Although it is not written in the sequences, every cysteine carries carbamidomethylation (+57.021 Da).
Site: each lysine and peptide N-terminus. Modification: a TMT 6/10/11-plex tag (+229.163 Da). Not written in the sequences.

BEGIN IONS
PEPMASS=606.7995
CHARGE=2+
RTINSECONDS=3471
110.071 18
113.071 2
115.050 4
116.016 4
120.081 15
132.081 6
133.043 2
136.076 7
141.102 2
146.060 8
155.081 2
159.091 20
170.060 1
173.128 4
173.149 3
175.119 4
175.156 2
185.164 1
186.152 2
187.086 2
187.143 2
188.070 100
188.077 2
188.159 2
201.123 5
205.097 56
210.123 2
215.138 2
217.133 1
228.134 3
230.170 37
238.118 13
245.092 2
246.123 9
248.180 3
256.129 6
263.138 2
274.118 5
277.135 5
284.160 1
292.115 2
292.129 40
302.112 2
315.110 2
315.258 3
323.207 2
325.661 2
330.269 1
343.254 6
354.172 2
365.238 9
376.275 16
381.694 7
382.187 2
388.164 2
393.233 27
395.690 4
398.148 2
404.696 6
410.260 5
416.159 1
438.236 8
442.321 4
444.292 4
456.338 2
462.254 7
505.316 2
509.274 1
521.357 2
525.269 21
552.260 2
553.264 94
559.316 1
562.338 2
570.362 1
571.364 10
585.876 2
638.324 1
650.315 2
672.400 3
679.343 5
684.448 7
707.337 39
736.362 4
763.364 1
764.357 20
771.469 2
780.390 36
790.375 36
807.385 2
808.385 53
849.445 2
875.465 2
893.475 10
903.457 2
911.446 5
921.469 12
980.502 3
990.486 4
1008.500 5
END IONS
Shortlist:
1. YCPGTLSW (99%)
Mods: only the fixed ones
Mass error: -0.3 ppm
Share of listed intensity explained: 61%
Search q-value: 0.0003
Organism: Mus musculus
Measured neutral mass: 1211.584 Da
Residues whose order the peaks leave open: none
Fragment matches: 205.097 -> y1, 292.129 -> y2, 393.233 -> b1, 553.264 -> b2, 650.315 -> b3, 707.337 -> b4, 808.385 -> b5, 921.469 -> b6, 1008.500 -> b7, 187.086 -> y1-H2O, 274.118 -> y2-H2O, 790.375 -> b5-H2O, 903.457 -> b6-H2O, 990.486 -> b7-H2O, 365.238 -> a1, 525.269 -> a2, 679.343 -> a4, 780.390 -> a5, 893.475 -> a6, 980.502 -> a7, 155.081 -> internal PG, 173.128 -> internal LS-CO, 187.143 -> internal TL-CO, 201.123 -> internal LS, 215.138 -> internal TL, 238.118 -> internal PGT-H2O, 256.129 -> internal PGT, 315.110 -> internal CPG, 416.159 -> internal CPGT, 133.043 -> immonium C(cam), 136.076 -> immonium Y, 159.091 -> immonium W, 230.170 -> whole tag

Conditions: The sample was sourced from Mus musculus. The sample: strain: C57BL/6N; sex: male and female mixed in TMT set. Proteolysis: trypsin. Fragmentation: HCD; instrument: Orbitrap Exploris 240.